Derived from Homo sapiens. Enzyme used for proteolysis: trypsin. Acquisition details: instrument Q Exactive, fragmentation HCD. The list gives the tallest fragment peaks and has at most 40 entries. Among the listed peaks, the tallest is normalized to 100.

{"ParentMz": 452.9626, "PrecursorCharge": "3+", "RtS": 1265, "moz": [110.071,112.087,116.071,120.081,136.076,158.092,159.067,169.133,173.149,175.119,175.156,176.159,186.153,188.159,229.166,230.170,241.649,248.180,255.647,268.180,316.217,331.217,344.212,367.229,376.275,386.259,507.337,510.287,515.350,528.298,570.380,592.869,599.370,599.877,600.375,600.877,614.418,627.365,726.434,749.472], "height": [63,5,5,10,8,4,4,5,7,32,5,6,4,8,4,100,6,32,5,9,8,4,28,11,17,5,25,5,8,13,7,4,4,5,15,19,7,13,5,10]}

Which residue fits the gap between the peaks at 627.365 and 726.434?
The interval measures 99.069 and matches valine (V), residue mass 99.068.

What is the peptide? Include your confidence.
[TMT6plex]-NPSVVVK[TMT6plex]R
Posterior probability: 99%
Next best: none

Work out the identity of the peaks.
R-NH3 immonium: 112.087
y1-NH3: 158.092
y1: 175.119
whole tag: 230.170
a1: 316.217
b1: 344.212
y7++: 507.337
b3-H2O: 510.287
y2-NH3: 515.350
b3: 528.298
a4: 599.370
y3-NH3: 614.418
b4: 627.365
b5: 726.434

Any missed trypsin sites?
1, after K7.

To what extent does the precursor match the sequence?
Since the calculated m/z is 452.9624, the error works out to +0.4 ppm.

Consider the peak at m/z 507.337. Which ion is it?
Peak m/z 507.337 -> y7++: the last 7 residues (PSVVVKR), charge 2+.